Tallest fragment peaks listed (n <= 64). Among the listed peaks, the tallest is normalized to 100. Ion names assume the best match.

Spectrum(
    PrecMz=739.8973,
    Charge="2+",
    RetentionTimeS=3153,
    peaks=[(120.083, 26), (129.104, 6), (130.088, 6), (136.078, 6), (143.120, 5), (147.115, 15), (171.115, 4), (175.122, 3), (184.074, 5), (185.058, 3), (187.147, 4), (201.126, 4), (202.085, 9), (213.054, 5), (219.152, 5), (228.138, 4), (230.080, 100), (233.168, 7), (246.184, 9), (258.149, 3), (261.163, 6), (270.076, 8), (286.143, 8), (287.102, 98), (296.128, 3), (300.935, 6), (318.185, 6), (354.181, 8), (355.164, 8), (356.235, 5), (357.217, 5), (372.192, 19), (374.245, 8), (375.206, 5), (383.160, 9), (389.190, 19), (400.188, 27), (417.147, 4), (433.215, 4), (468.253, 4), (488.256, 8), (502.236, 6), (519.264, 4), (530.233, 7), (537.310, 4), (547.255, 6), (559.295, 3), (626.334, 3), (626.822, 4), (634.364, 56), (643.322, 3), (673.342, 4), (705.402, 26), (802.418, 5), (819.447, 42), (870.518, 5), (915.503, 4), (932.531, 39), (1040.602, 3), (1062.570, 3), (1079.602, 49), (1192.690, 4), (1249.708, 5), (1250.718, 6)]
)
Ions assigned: 120.083: imm(F) | 129.104: y1-H2O | 130.088: y1-NH3 | 136.078: imm(Y) | 143.120: internal GL-CO | 147.115: y1 | 171.115: internal GL | 202.085: a2 | 213.054: b2-NH3 | 228.138: internal LN | 230.080: b2 | 233.168: internal LF-CO | 246.184: y2 | 261.163: internal LF | 270.076: b3-NH3 | 286.143: internal DGL | 287.102: b3 | 318.185: internal GLF | 356.235: y3-H2O | 357.217: y3-NH3 | 372.192: a4 | 374.245: y3 | 375.206: internal FLN | 383.160: b4-NH3 | 389.190: internal PYQ | 400.188: b4 | 433.215: internal DGLF | 488.256: internal PYQV | 519.264: a5 | 530.233: b5-NH3 | 537.310: y4 | 547.255: b5 | 634.364: y5 | 643.322: b6-NH3 | 705.402: y6 | 802.418: y7-NH3 | 819.447: y7 | 915.503: y8-NH3 | 932.531: y8 | 1062.570: y9-NH3 | 1079.602: y9 | 1192.690: y10 | 1249.708: y11 | 1250.718: y11 isotope
ID: NDGLFLNAPYQVK, probability 99%
PTMs: none; Precursor mass error: +15.9 ppm; Cleavages seen: 11 of 12; Protein: dextransucrase (KIJ07_01180, A0ABS7V231); Organism: Leuconostoc gelidum; Precursor neutral mass: 1477.780 Da

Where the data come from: Sample details: material: bacterial cells; medium: meat simulation medium; time: exponential growth phase. Proteins were digested with trypsin. Measured on Q Exactive HF-X (HCD).